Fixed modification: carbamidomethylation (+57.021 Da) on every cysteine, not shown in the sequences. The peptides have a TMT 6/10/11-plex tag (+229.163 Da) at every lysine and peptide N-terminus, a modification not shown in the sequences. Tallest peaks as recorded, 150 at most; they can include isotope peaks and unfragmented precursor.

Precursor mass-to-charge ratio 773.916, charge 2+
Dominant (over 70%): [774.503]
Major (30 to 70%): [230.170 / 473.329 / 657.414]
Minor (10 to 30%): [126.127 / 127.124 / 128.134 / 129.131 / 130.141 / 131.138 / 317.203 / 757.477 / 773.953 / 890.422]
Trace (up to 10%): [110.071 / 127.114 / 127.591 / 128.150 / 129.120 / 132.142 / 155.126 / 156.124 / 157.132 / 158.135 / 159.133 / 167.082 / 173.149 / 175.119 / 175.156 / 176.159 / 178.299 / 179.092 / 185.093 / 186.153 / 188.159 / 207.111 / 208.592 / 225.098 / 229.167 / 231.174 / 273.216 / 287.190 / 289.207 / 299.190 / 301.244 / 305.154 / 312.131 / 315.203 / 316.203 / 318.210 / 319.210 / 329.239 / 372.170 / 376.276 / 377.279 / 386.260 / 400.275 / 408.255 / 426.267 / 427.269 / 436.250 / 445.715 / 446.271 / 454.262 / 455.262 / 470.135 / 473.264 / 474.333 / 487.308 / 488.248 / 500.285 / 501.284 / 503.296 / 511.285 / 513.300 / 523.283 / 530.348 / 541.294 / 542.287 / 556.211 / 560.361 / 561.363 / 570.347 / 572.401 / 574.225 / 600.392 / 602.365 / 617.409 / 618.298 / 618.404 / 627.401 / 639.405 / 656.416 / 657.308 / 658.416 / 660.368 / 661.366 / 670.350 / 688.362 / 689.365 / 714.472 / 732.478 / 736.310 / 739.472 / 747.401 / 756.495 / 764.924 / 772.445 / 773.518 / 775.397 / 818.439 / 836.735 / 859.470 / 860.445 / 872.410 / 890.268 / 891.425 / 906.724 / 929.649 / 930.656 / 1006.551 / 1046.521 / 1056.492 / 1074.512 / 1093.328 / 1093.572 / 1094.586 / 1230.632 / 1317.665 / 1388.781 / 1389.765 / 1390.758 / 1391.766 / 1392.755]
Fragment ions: 657.414 -> y4; 473.329 -> y2; 230.170 -> cleaved tag; 890.422 -> b6; 131.138 -> tag reporter; 127.124 -> tag reporter; 126.127 -> tag reporter; 130.141 -> tag reporter; 129.131 -> tag reporter; 128.134 -> tag reporter; 317.203 -> b1; 454.262 -> b2; 541.294 -> b3; 891.425 -> b6+i; 658.416 -> y4+i; 376.276 -> y1; 426.267 -> a2; 560.361 -> y3; 289.207 -> a1; 688.362 -> b4; 872.410 -> b6-18; 474.333 -> y2+i; 660.368 -> a4; 225.098 -> int. HS; 513.300 -> a3; 639.405 -> y4-18; 859.470 -> y6; 110.071 -> immonium H; 1093.572 -> y8; 523.283 -> b3-18; 436.250 -> b2-18; 1056.492 -> b8-18; 1074.512 -> b8; 670.350 -> b4-18; 231.174 -> cleaved tag+i; 455.262 -> b2+i; 1006.551 -> y7; 445.715 -> b6^2; 427.269 -> a2+i; 1230.632 -> y9; 377.279 -> y1+i; 185.093 -> int. PS; 689.365 -> b4+i; 661.366 -> a4+i; 561.363 -> y3+i; 167.082 -> int. PS-18; 372.170 -> int. HSF; 132.142 -> tag reporter+i
Rank 1: SHSFSDPSPK
Posterior probability: 0.99
Other possibilities: none
Molecular formula: C63[13C]8H109N15[15N]2O21; Share of listed intensity explained: 62%; Bonds covered: 8 of 9; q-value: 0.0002; Observed mass: 1545.817 Da

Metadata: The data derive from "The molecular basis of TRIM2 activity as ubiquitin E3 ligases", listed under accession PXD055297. The study covers Homo sapiens and Mus musculus. Sample conditions: method: TMT isobaric labelling, high pH reversed-phase fractionation, nanoLC-MS/MS DDA; fraction: fraction 10. The peptides result from digestion with trypsin. Fragmented by HCD.